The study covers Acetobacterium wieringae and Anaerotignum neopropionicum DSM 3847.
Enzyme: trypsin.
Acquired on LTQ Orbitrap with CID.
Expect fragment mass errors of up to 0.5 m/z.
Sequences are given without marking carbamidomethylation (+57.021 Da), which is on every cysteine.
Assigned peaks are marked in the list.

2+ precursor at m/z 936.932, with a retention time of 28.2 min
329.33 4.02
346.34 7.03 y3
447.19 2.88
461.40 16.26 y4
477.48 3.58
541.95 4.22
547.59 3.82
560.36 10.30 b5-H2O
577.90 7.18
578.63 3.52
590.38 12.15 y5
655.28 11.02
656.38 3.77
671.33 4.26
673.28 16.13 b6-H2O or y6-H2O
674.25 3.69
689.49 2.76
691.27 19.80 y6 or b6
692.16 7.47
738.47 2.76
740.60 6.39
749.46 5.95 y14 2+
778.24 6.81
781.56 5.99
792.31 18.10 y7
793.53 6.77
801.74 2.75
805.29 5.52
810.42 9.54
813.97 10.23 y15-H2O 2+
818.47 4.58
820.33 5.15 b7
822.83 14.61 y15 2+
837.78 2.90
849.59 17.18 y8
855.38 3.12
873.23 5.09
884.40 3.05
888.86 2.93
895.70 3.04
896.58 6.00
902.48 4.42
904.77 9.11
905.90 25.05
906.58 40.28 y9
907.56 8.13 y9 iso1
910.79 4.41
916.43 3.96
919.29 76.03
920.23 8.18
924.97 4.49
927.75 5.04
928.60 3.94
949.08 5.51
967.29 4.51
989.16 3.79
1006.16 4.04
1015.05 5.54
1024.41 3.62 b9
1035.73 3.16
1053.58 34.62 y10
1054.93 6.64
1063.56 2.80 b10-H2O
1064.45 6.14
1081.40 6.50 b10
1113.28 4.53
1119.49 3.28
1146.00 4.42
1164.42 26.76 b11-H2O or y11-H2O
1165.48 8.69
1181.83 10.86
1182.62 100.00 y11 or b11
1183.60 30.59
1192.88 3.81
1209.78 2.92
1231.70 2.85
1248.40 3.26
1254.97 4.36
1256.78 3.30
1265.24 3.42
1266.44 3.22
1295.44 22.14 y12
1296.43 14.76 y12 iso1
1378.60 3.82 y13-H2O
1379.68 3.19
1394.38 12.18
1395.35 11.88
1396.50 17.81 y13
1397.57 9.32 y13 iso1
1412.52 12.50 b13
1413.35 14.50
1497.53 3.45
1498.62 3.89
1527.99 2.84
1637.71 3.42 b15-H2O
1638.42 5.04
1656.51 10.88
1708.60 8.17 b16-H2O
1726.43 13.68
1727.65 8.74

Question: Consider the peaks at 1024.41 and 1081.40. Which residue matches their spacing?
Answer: The distance between the peaks is 56.99, which fits the residue mass of glycine (G), 57.02.

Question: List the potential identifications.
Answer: {"IDFTTIEM[Oxidation]GGTTEDQAK": "99%"}

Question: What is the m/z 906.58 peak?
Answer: m/z 906.58 is identified as y9, representing the last 9 residues (GGTTEDQAK), charge 1+.